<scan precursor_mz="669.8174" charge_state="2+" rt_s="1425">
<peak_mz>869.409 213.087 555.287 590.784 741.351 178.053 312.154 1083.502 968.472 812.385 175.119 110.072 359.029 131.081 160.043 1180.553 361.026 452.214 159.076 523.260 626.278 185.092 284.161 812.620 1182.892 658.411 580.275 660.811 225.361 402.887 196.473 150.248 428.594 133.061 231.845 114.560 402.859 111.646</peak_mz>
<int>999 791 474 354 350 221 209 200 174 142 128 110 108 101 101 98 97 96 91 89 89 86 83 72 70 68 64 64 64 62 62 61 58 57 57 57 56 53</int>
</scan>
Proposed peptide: GTPDVGAGEPGPER 99%
Modifications: none; Monoisotopic mass: 1337.6212 Da; Error: -0.7 ppm; Intensity explained: 72%; Precursor neutral mass: 1337.620 Da; Residues whose order the peaks leave open: G1-T2, G8-E9, P10-E13
Ion assignments:
a2	131.081
b2	159.076
y1	175.119
PD-28 internal	185.092
PD internal	213.087
PDV internal	312.154
b5-18	452.214
y5	555.287
b7-18	580.275
y12^2+	590.784
precursor-18^2+	660.811
y7	741.351
y8	812.385
y9	869.409
y10	968.472
y11	1083.502
y12	1180.553

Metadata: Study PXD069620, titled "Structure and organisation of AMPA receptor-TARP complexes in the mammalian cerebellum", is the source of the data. Sample source (organism): Sus scrofa domesticus. Synaptosomes were solubilised in digitonin or LMNG, with optional anti-GluA2 pre-depletion, then GluA4 complexes were purified by nanobody. Eluates were reduced, alkylated and trypsin-digested, then desalted on stage tips. Nano-LC C18 Q Exactive Plus DDA top15; MaxQuant LFQ/iBAQ. The sample: material: cerebellar synaptosome AMPA receptor complexes; treatment: GluA4 nanobody (Nb74) pull-down. Digestion protease: trypsin. For these measurements the instrument was Q Exactive Plus and fragmentation was done by HCD.